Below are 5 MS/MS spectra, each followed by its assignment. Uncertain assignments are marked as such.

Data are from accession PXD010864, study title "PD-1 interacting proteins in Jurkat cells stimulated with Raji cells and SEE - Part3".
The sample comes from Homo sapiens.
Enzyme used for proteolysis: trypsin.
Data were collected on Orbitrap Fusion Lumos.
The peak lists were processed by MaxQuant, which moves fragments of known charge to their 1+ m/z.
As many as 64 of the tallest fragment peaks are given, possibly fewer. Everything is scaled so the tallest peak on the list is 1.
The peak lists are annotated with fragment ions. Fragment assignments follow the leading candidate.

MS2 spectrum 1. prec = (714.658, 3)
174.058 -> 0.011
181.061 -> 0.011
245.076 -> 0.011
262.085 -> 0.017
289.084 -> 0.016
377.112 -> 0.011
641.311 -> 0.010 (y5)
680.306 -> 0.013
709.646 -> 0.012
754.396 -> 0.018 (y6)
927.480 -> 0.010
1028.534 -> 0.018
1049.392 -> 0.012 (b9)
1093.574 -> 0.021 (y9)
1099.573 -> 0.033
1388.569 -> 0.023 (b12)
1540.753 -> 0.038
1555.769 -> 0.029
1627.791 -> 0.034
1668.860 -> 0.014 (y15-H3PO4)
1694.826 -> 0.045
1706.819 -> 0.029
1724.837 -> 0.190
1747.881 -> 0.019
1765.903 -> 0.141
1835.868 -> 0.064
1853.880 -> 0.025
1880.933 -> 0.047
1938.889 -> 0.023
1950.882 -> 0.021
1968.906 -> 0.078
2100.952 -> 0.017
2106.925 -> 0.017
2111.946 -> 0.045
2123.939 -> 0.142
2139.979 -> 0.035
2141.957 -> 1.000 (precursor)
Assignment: MDEPS[+79.9663]PLAQPLELNQHSR
How sure: low, 50%

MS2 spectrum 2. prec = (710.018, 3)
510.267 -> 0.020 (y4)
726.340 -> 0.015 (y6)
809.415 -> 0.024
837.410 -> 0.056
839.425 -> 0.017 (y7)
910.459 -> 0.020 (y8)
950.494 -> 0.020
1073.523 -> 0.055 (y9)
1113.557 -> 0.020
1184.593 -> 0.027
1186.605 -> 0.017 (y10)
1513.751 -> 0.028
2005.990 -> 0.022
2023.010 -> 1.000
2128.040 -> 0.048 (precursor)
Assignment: RHEMPPH[+57.0215]IYAITDTAYR
How sure: very low, 10%
Other candidates: RH[+57.0215]EMPPHIYAITDTAYR - very low, 10%; RHEM[+57.0215]PPHIYAITDTAYR - very low, 5%; [+57.0215]-RHEMPPHIYAITDTAYR - very low, 5%
Too few site-determining ions to place the modification firmly.

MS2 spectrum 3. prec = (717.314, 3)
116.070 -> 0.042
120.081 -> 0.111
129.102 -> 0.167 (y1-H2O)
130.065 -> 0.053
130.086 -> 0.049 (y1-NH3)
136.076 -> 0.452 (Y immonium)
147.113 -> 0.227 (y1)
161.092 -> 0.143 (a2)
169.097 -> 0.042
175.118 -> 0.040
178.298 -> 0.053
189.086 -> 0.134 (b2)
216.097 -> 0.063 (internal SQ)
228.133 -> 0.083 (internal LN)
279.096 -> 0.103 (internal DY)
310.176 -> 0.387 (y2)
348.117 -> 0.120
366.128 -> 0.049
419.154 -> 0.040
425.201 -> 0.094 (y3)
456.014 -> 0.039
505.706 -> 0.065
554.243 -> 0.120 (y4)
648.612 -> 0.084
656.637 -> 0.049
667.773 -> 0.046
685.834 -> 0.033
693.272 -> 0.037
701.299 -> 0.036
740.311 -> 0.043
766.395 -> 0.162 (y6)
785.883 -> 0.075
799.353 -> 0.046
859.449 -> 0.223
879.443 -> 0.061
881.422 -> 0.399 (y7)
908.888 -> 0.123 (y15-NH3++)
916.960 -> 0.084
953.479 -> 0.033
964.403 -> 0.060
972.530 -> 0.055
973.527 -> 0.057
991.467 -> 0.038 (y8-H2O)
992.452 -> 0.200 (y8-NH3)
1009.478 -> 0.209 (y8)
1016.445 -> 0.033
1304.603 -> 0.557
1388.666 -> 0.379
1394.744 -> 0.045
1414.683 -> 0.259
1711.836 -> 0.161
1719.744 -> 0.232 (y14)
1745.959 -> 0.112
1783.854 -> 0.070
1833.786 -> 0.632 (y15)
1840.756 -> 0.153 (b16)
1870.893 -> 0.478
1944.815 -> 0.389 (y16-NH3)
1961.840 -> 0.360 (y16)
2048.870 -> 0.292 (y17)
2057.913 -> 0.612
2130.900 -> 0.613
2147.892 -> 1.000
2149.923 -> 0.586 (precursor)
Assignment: TSQNSELNNMQDLVEDYK + a sodium ion in place of a proton (+21.982 Da) (site open)
How sure: high, 90%

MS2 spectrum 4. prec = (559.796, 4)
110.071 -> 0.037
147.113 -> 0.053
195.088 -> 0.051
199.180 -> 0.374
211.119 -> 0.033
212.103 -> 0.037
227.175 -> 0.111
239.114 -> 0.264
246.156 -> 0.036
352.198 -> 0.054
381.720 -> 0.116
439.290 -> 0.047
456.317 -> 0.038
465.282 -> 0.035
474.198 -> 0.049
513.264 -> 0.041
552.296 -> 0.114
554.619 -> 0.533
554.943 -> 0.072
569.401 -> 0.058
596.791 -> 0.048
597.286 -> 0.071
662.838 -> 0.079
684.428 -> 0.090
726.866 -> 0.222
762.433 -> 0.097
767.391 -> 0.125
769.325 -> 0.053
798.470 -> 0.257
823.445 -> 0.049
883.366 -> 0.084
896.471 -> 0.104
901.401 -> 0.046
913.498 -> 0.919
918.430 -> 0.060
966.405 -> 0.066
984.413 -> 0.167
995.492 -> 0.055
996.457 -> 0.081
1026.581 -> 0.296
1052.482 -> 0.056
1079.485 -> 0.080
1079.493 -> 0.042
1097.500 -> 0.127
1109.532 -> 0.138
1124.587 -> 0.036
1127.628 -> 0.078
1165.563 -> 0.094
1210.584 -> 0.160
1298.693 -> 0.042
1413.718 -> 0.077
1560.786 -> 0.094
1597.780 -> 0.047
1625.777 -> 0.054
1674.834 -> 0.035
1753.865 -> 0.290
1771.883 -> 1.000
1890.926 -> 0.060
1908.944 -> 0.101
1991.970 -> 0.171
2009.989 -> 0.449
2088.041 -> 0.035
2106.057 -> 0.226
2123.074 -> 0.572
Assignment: unassigned

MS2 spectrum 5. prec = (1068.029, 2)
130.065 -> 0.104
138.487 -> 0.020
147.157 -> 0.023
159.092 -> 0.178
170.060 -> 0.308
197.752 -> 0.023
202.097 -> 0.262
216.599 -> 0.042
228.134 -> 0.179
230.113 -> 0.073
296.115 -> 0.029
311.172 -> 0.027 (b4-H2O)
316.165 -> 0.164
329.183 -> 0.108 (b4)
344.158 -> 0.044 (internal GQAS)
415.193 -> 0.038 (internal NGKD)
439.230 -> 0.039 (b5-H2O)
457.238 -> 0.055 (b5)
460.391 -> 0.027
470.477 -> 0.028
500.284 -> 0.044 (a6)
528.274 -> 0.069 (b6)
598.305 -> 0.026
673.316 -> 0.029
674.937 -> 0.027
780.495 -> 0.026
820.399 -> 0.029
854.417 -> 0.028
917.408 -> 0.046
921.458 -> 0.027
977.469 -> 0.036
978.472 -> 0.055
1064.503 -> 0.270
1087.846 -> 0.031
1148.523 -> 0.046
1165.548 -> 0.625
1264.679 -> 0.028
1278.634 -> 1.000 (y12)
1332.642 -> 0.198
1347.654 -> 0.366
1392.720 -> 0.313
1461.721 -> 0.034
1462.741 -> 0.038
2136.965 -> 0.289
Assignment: ASLGQASIQNGKDSLTM[+15.9949]PGSR at M+1
How sure: very low, 15%
Other candidates: ASLGQASIQNGKDSLTMP[+15.9949]GSR at M+1 - very low, 10%; ASLGQASIQN[+0.9840]GKDSLTM[+15.9949]PGSR - very low, 5%